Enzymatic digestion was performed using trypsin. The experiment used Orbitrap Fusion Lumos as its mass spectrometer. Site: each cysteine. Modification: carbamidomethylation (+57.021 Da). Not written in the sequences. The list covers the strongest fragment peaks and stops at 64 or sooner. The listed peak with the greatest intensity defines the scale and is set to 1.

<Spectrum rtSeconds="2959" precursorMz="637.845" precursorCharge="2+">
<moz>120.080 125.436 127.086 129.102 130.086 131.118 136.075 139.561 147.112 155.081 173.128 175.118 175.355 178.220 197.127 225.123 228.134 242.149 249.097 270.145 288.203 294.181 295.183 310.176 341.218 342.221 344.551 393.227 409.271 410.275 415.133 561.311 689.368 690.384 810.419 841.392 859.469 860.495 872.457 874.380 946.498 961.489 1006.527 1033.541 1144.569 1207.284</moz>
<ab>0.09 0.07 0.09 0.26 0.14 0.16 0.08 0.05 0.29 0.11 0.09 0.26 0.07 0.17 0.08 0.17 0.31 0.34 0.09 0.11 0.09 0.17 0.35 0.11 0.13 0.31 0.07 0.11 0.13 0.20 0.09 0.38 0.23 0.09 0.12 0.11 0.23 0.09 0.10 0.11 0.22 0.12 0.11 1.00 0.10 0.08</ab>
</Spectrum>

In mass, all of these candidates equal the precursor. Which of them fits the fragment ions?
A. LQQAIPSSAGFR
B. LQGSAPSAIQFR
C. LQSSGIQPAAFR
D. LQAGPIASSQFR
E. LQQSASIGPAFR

Option C, LQSSGIQPAAFR. b and y ions with a match: 3 for A, 3 for B, 8 for C, 3 for D and 4 for E.

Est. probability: 0.99
Peaks accounted for:
- 120.080: imm F
- 175.118: y1
- 225.123: b2-NH3
- 242.149: b2
- 393.227: y3
- 561.311: y5
- 689.368: y6
- 859.469: y8
- 946.498: y9
- 1033.541: y10
- 1144.569: y11-NH3